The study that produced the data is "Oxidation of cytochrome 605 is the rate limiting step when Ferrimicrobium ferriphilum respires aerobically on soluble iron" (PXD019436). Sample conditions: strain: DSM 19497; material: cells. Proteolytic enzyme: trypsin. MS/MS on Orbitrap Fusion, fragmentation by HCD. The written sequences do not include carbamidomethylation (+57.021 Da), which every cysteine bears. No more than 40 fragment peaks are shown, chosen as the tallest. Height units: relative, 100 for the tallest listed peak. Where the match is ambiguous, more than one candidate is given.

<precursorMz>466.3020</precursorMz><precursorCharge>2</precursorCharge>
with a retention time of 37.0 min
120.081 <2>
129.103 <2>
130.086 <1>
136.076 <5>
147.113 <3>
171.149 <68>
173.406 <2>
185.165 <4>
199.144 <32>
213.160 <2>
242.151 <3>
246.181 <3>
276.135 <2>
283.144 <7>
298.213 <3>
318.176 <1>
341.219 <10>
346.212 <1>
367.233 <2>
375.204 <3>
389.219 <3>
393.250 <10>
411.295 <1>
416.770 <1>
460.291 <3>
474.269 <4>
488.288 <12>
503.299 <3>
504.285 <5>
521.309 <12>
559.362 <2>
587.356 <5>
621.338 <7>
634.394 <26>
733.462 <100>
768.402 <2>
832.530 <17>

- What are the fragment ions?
  y1 at 147.113; y2 at 246.181; y3 at 393.250; y4 at 521.309; y5 at 634.394; y6 at 733.462; y6++ at 367.233; y7 at 832.530; y7++ at 416.770; b2 at 199.144; b3 at 298.213; b4 at 411.295; y1-H2O at 129.103; y1-NH3 at 130.086; y4-H2O at 503.299; y4-NH3 at 504.285; a2 at 171.149; internal-VI-CO at 185.165; internal-VI at 213.160; internal-IQ at 242.151; internal-QF at 276.135; internal-VIQ at 341.219; internal-QFV at 375.204; internal-IQF at 389.219; internal-VIQF at 488.288; immonium F at 120.081

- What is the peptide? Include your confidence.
  VVVIQFVK
Assignment confidence: 0.99

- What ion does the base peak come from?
  At m/z 733.462: y6, corresponding to the last 6 residues (VIQFVK), charge 1+.

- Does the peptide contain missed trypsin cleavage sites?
  None.